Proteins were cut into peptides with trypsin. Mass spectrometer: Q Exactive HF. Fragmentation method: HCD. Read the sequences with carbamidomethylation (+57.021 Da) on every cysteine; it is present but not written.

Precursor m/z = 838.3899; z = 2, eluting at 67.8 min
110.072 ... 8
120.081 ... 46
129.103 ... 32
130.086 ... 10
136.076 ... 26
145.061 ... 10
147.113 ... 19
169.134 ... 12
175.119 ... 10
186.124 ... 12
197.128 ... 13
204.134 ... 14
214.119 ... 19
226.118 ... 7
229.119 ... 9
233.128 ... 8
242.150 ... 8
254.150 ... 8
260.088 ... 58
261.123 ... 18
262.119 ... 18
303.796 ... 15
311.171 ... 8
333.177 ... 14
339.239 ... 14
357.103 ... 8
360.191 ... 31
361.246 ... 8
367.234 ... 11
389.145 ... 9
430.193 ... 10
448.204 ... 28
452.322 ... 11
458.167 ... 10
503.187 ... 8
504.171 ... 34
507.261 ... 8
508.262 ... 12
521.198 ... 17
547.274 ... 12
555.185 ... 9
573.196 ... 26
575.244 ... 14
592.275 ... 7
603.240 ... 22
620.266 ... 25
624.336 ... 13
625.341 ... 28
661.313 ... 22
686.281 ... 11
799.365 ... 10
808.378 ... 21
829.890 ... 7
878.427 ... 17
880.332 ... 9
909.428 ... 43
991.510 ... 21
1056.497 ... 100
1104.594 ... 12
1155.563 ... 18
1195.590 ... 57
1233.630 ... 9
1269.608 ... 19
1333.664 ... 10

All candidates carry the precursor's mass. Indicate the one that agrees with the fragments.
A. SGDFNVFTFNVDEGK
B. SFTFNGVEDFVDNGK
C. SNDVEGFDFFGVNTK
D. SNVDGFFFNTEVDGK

A fits best. Totals of matched b and y ions: 15 for A, 2 for B, 1 for C and 6 for D.

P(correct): 99%
Assignments:
120.081	immonium F
129.103	y1-H2O
130.086	y1-NH3
145.061	b2
147.113	y1
186.124	y2-H2O
204.134	y2
214.119	int. NV
260.088	b3
262.119	int. FN
333.177	y3
389.145	b4-H2O
430.193	y4-H2O
448.204	y4
503.187	b5-H2O
504.171	b5-NH3
521.198	b5
547.274	y5
592.275	a6
603.240	b6-NH3
620.266	b6
661.313	y6
808.378	y7
909.428	y8
1056.497	y9
1155.563	y10
1269.608	y11